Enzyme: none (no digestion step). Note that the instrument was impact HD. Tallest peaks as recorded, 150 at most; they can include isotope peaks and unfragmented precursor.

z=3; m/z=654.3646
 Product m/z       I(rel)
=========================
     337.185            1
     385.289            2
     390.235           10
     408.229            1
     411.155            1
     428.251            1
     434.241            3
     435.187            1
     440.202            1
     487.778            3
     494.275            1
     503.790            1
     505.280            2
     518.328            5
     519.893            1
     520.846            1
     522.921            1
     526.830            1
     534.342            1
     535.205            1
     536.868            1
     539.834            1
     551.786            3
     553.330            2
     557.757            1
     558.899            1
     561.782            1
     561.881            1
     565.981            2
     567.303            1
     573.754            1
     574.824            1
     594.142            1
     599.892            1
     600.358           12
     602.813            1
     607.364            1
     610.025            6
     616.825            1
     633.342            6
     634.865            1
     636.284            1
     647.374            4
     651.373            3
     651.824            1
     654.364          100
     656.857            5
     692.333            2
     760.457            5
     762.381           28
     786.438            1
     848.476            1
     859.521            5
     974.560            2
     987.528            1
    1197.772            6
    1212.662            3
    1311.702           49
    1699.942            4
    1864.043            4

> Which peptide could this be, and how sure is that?
PPAPAAQEPKDVLEKKKD, probability 99%

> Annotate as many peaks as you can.
654.364 (parent^3), 1311.702 (y11-17), 762.381 (b8), 600.358 (y10^2), 390.235 (y3), 633.342 (b7), 859.521 (y7), 518.328 (y4), 760.457 (y6), 647.374 (y5), 1699.942 (b16), 1864.043 (y17), 434.241 (b5), 487.778 (y8^2), 551.786 (b11^2), 974.560 (y8), 505.280 (b6), 565.981 (y15^3), 987.528 (b10), 786.438 (b15^2), 408.229 (int. PAPAA), 494.275 (b10^2), 848.476 (y15^2)